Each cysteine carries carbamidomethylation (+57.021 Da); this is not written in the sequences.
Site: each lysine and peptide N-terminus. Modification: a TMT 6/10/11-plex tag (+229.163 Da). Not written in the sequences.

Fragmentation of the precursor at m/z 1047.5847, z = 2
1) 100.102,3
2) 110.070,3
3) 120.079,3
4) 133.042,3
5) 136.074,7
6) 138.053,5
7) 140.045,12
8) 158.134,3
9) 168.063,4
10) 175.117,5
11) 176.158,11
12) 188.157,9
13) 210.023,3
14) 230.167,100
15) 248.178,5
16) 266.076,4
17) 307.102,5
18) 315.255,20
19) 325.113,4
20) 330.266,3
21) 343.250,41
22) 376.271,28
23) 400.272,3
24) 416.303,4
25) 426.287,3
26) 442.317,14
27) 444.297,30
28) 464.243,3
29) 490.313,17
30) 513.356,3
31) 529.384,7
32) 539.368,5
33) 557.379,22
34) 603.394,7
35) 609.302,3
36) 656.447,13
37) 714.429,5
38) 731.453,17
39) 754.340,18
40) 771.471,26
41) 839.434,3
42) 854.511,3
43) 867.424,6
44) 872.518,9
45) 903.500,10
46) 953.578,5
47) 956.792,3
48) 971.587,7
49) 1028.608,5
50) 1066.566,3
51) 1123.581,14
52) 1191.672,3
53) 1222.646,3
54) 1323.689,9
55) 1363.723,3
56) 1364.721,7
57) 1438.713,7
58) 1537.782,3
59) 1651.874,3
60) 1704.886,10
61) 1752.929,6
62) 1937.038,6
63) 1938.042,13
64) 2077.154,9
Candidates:
- LTIVDTVGYGDQINK, 90%
Modified residues: only the fixed ones | Chemical formula: C88[13C]8H158N20[15N]2O29 | Explained intensity: 69% | Bond coverage: 13 of 14 | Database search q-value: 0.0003 | Taxon: Nematostella vectensis | Precursor neutral mass: 2093.155 Da
Interpreted peaks: y1 376.271, y2 490.313, y3 603.394, y4 731.453, y6 903.500, y7 1066.566, y8 1123.581, y9 1222.646, y10 1323.689, y11 1438.713, y12 1537.782, b1 343.250, b2 444.297, b3 557.379, b4 656.447, b5 771.471, b6 872.518, b7 971.587, b8 1028.608, b9 1191.672, b11 1363.723, y4-NH3 714.429, b2-H2O 426.287, b3-H2O 539.368, b6-H2O 854.511, b7-H2O 953.578, a1 315.255, a2 416.303, a3 529.384, imm(Y) 136.074, intact tag 230.167

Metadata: The origin of the sample is Nematostella vectensis. Sample conditions: material: decellularized mesoglea (extracellular matrix). The protease here was trypsin. Analysis was carried out on Q Exactive.